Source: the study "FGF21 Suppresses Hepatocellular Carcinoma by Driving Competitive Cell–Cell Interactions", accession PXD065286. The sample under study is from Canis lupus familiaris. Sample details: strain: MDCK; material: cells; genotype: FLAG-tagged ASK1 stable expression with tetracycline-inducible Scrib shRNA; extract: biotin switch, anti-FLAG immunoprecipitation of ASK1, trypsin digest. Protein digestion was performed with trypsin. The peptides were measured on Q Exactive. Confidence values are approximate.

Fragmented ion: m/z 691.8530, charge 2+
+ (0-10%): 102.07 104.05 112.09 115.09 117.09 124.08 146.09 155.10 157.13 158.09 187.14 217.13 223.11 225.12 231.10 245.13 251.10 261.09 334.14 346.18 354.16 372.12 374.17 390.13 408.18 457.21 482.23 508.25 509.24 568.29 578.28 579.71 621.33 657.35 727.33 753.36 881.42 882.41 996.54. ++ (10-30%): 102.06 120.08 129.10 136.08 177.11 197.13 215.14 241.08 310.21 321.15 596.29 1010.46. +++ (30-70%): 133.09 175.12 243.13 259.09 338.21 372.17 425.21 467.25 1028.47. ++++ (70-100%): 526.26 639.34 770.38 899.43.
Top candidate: QLLEEMLTSYR
Confidence in the match: secure, 99%
Other candidates: nothing close
Modified residues: none
Calculated mass: 1381.6912 Da
Precursor error: +0.2 ppm
Cleavages seen: 7 of 10
Source protein: Protein phosphatase 1B (PPM1B, A0A8C0N3R5)
Location: 409-419
Protein's organism: Canis lupus
Fragment assignments:
526.26  y4
639.34  y5
770.38  y6
899.43  y7
243.13  int. LE
259.09  int. EE
425.21  y3
338.21  b3-NH3
175.12  y1
1028.47  y8
467.25  b4-NH3
372.17  int. LEE
596.29  b5-NH3
215.14  int. LT
102.06  imm. E
241.08  int. EE-H2O
1010.46  y8-H2O
136.08  imm. Y
197.13  int. LT-H2O
321.15  y2-NH3
354.16  int. LEE-H2O
372.12  int. EEM-H2O
881.42  y7-H2O
158.09  y1-NH3
104.05  imm. M
882.41  y7-NH3
621.33  y5-H2O
390.13  int. EEM
727.33  b6-NH3
225.12  b2-NH3
261.09  int. EM
217.13  int. ML-CO
251.10  int. SY
231.10  int. EE-CO
223.11  int. SY-CO
408.18  y3-NH3
374.17  int. EML
753.36  y6-NH3
509.24  y4-NH3
245.13  int. ML
346.18  int. MLT
508.25  y4-H2O
112.09  imm. R-NH3
187.14  int. LT-CO